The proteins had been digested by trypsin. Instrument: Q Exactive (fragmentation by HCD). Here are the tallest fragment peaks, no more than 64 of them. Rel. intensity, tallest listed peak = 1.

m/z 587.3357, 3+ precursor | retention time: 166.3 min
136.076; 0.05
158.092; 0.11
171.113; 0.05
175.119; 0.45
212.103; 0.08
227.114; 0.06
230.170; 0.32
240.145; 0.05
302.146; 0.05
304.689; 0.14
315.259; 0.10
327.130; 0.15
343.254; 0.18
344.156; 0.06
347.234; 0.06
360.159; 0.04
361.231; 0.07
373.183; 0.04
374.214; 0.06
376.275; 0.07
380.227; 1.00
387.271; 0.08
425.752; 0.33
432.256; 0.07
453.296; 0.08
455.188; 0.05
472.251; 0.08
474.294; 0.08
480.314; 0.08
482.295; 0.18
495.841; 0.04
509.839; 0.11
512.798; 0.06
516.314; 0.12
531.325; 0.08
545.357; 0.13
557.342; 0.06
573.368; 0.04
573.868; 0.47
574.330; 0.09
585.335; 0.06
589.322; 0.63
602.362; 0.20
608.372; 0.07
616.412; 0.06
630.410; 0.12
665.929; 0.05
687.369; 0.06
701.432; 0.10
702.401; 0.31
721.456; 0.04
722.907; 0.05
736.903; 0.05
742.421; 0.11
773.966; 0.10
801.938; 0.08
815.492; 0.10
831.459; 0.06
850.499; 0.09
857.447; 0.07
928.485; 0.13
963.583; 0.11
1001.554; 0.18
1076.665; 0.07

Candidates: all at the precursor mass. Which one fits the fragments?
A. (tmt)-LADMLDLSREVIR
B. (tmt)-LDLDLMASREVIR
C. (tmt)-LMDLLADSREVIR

(C)

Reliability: secure
Peak identities:
- 175.119: y1
- 387.271: y3
- 516.314: y4
- 380.227: y6++
- 343.254: b1
- 474.294: b2
- 589.322: b3
- 702.401: b4
- 815.492: b5
- 1001.554: b7
- 687.369: b10++
- 736.903: b11++
- 158.092: y1-NH3
- 742.421: y6-NH3
- 857.447: y7-NH3
- 928.485: y8-NH3
- 315.259: a1
- 360.159: internal MDL
- 373.183: internal SRE
- 472.251: internal SREV
- 230.170: cleaved tag